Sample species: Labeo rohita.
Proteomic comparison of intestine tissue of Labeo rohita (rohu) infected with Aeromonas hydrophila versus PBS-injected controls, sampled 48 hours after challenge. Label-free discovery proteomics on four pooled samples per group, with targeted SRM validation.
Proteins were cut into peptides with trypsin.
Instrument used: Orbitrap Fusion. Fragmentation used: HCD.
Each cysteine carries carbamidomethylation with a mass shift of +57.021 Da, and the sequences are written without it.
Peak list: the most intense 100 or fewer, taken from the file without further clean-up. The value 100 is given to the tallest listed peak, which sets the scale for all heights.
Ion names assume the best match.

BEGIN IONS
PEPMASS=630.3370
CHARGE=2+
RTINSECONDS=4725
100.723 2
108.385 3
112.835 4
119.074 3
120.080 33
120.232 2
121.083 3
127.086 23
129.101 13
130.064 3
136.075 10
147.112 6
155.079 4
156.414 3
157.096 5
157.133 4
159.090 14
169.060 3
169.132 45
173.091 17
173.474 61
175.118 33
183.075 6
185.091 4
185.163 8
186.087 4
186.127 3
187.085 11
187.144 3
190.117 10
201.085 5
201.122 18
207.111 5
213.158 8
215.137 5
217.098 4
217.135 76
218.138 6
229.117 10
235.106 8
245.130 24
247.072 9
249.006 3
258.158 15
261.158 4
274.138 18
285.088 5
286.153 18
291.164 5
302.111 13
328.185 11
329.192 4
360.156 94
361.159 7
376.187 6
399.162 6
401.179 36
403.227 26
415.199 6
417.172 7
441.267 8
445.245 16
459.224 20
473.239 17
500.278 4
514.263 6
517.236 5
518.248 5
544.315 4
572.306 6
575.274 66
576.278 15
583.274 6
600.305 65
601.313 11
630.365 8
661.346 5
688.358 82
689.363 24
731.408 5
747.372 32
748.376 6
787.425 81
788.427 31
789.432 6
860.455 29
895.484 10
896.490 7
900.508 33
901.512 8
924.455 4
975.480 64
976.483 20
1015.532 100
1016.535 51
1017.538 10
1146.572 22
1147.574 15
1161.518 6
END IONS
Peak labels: 175.118 [y(1)+ +R] | 403.227 [y(3)+ +ID] | 518.248 [y(4)+ +D] | 575.274 [y(5)+ +G] | 688.358 [y(6)+ +I] | 787.425 [y(7)+ +V] | 900.508 [y(8)+ +I] | 1015.532 [y(9)+ +D] | 1146.572 [y(10)+ +M] | 245.130 [b(2)+ +IM] | 360.156 [b(3)+ +D] | 473.239 [b(4)+ +I] | 572.306 [b(5)+ +V] | 217.135 [a(2)+] | 445.245 [a(4)+] | 544.315 [a(5)+] | 185.163 [internal IV-CO] | 201.122 [internal DI-CO] | 213.158 [internal IV] | 229.117 [internal DI] | 247.072 [internal MD] | 328.185 [internal DIV] | 441.267 [internal DIVI] | 459.224 [internal MDIV] | 218.138 [a(2)+ isotope] | 361.159 [b(3)+ isotope] | 576.278 [y(5)+ isotope] | 689.363 [y(6)+ isotope] | 788.427 [y(7)+ isotope] | 789.432 [y(7)+ 2nd isotope] | 901.512 [y(8)+ isotope] | 1016.535 [y(9)+ isotope] | 1017.538 [y(9)+ 2nd isotope] | 1147.574 [y(10)+ isotope]
Assignment: IMDIVIGDIDR
Assignment confidence: very strong
Modifications: none
Calculated mass: 1258.6591 Da
Precursor mass error: +0.3 ppm
Explained intensity: 55%
Bonds covered: 9 of 10
Observed mass: 1258.659 Da
Residues the ladder does not order: I9-D10
Another precursor seems to contribute: VWDLFPEAQR, charge 2, m/z 630.82; its peaks: 286.153 [b(2)+] | 401.179 [b(3)+] | 514.263 [b(4)+] | 600.305 [y(5)+] | 747.372 [y(6)+] | 860.455 [y(7)+] | 975.480 [y(8)+]